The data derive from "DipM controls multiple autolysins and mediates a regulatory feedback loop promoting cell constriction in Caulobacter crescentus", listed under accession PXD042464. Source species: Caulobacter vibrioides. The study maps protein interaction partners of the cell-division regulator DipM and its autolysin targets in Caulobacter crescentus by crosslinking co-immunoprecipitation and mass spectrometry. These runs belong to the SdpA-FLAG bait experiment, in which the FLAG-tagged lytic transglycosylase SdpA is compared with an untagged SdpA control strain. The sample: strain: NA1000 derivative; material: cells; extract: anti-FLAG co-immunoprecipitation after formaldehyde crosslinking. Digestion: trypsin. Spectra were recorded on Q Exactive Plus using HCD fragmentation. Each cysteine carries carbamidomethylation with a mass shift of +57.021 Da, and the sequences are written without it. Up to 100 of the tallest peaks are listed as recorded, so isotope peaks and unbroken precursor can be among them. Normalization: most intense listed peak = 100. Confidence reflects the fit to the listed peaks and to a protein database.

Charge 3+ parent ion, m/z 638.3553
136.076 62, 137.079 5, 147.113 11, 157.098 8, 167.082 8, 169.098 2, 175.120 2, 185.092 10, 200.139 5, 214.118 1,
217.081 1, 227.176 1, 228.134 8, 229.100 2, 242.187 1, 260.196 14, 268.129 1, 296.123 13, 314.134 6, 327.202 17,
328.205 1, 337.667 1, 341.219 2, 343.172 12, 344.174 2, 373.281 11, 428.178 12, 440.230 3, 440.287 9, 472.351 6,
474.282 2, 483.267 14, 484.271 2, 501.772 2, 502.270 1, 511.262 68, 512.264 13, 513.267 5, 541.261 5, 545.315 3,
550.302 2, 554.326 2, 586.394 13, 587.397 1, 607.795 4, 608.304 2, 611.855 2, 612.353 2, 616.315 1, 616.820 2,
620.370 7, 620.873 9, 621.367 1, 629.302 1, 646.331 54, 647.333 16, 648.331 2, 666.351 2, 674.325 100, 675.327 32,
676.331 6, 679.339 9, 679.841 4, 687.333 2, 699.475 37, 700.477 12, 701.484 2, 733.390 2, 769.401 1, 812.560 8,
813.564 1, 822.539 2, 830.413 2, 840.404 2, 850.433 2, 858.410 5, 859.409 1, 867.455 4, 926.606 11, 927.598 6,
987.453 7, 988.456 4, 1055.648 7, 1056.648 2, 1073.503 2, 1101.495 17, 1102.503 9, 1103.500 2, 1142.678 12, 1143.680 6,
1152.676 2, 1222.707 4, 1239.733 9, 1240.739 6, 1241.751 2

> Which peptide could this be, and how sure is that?
* RGEPAYPSENILNVLLK	0.99

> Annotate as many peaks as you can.
- 136.076: Y immonium
- 137.079: Y immonium isotope
- 147.113: y1
- 157.098: int(PS-CO)
- 167.082: int(PS-H2O)
- 169.098: int(PA)
- 185.092: int(PS)
- 200.139: int(NI-CO)
- 214.118: int(NV)
- 217.081: int(SE)
- 227.176: int(IL)
- 228.134: int(NI)
- 242.187: y2-H2O
- 260.196: y2
- 296.123: int(PSE-H2O)
- 314.134: int(PSE)
- 327.202: int(LNV)
- 328.205: int(LNV) isotope
- 337.667: b6++
- 341.219: int(NIL)
- 343.172: b3
- 344.174: b3 isotope
- 373.281: y3
- 428.178: int(PSEN)
- 440.230: b4
- 440.287: int(ILNV)
- 472.351: y4
- 483.267: a5
- 484.271: a5 isotope
- 511.262: b5
- 512.264: b5 isotope
- 513.267: b5 2nd isotope
- 541.261: int(PSENI)
- 586.394: y5
- 587.397: y5 isotope
- 607.795: b11++
- 611.855: y11-NH3++
- 612.353: y11-NH3++ isotope
- 620.370: y11++
- 620.873: y11++ isotope
- 646.331: a6
- 647.333: a6 isotope
- 648.331: a6 2nd isotope
- 674.325: b6
- 675.327: b6 isotope
- 676.331: b6 2nd isotope
- 699.475: y6
- 700.477: y6 isotope
- 701.484: y6 2nd isotope
- 812.560: y7
- 813.564: y7 isotope
- 830.413: a8
- 840.404: b8-H2O
- 858.410: b8
- 859.409: b8 isotope
- 926.606: y8
- 987.453: b9
- 988.456: b9 isotope
- 1055.648: y9
- 1056.648: y9 isotope
- 1073.503: a10
- 1101.495: b10
- 1102.503: b10 isotope
- 1103.500: b10 2nd isotope
- 1142.678: y10
- 1143.680: y10 isotope
- 1222.707: y11-NH3
- 1239.733: y11
- 1240.739: y11 isotope
- 1241.751: y11 2nd isotope

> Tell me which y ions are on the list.
y1, y2, y3, y4, y5, y6, y7, y8, y9, y10 and y11.